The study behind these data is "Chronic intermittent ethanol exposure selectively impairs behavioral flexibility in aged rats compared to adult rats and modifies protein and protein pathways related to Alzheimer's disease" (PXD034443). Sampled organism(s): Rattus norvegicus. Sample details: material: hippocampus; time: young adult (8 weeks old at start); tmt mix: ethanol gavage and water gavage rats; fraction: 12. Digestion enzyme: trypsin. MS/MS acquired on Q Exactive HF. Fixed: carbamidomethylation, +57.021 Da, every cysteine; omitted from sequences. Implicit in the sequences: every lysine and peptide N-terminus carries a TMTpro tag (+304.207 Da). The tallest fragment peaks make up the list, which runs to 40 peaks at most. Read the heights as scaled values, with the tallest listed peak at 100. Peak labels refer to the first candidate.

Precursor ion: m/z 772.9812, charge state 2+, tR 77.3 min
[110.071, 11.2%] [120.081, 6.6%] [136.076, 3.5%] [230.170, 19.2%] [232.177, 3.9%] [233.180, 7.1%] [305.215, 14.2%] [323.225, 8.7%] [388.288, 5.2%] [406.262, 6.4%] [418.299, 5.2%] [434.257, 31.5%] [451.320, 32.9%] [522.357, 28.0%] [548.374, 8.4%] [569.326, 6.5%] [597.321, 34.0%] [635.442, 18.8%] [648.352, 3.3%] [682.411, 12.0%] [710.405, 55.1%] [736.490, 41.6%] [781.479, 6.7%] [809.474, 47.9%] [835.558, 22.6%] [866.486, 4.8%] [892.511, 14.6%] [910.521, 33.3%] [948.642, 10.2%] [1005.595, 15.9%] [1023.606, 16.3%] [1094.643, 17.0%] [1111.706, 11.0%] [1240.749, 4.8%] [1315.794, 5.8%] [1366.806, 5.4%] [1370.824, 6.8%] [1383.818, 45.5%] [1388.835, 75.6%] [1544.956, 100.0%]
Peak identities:
- 451.320: y1
- 522.357: y2
- 635.442: y3
- 736.490: y4
- 835.558: y5
- 948.642: y6
- 1111.706: y7
- 434.257: b1
- 597.321: b2
- 710.405: b3
- 809.474: b4
- 910.521: b5
- 1023.606: b6
- 1094.643: b7
- 892.511: b5-H2O
- 1005.595: b6-H2O
- 406.262: a1
- 569.326: a2
- 682.411: a3
- 781.479: a4
- 1544.956: p
- 136.076: imm(Y)
- 305.215: tag ion
Leading candidate: EYLVTLAK
P(correct): 99%
Competing matches: none
Modifications: only the fixed ones | Molecular formula: C60[13C]14H123N11[15N]4O19 | Calculated mass: 1543.9471 Da | Error: +0.5 ppm | Share of listed intensity explained: 72% | Cleavages seen: 7 of 7 | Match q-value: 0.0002 | Neutral mass: 1543.948 Da